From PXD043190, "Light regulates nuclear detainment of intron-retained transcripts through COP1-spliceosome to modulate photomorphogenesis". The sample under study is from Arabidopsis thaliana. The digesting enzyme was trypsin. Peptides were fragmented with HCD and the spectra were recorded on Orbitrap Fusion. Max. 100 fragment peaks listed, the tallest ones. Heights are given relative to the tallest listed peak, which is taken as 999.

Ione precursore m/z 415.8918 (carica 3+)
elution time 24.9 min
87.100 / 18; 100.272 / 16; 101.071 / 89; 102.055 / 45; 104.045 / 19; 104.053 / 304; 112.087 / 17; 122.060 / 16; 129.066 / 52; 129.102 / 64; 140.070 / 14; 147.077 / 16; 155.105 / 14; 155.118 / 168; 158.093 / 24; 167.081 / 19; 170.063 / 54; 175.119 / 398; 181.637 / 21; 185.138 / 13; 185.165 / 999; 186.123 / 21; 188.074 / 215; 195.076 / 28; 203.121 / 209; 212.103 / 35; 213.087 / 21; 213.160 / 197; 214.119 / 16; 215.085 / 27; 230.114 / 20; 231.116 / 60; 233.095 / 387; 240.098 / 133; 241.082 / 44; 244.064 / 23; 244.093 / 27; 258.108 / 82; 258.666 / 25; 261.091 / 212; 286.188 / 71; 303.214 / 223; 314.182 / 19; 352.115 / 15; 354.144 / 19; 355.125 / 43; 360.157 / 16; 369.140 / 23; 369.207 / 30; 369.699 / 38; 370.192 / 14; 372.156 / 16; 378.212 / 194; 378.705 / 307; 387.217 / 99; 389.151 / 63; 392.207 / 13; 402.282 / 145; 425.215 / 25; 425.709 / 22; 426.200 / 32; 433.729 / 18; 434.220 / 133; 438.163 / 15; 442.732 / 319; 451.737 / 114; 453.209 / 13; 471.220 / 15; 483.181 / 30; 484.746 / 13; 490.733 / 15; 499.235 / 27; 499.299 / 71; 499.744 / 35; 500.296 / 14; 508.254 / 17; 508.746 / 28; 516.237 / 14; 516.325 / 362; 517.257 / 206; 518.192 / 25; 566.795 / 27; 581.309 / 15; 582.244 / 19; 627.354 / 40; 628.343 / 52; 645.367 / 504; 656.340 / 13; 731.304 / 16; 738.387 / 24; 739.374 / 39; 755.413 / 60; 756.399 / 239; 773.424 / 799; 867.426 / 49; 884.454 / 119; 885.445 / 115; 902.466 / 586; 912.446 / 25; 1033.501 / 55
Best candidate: LVMEQENVKR, 99%
Chemical formula: C52H92N16O17S; Theoretical neutral mass: 1244.6547 Da; Mass error: -0.9 ppm; Share of listed intensity explained: 83%; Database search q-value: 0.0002; Cleavage: one end was not made by the enzyme; Stretches of unproven order: none
Peak assignments:
| m/z | ion |
|---|---|
| 175.119 | y1 +R |
| 303.214 | y2 +K |
| 402.282 | y3 +V |
| 516.325 | y4 +N |
| 258.666 | y4 2+ |
| 645.367 | y5 +E |
| 773.424 | y6 +Q |
| 387.217 | y6 2+ |
| 902.466 | y7 +E |
| 451.737 | y7 2+ |
| 1033.501 | y8 +M |
| 517.257 | y8 2+ |
| 566.795 | y9 2+ +V |
| 213.160 | b2 +LV |
| 158.093 | y1-NH3 |
| 286.188 | y2-NH3 |
| 499.299 | y4-NH3 |
| 627.354 | y5-H2O |
| 628.343 | y5-NH3 |
| 314.182 | y5-H2O 2+ |
| 755.413 | y6-H2O |
| 756.399 | y6-NH3 |
| 378.212 | y6-H2O 2+ |
| 378.705 | y6-NH3 2+ |
| 884.454 | y7-H2O |
| 885.445 | y7-NH3 |
| 442.732 | y7-H2O 2+ |
| 508.254 | y8-H2O 2+ |
| 508.746 | y8-NH3 2+ |
| 185.165 | a2 |
| 186.123 | internal NV-CO |
| 203.121 | internal VM-CO |
| 214.119 | internal NV |
| 230.114 | internal EQ-CO |
| 231.116 | internal VM |
| 233.095 | internal ME-CO |
| 240.098 | internal EQ-H2O |
| 244.093 | internal EN |
| 258.108 | internal EQ |
| 261.091 | internal ME |
| 360.157 | internal VME |
| 389.151 | internal MEQ |
| 471.220 | internal QENV |
| 518.192 | internal MEQE |
| 101.071 | immonium Q |
| 102.055 | immonium E |
| 104.053 | immonium M |
| 112.087 | immonium R-NH3 |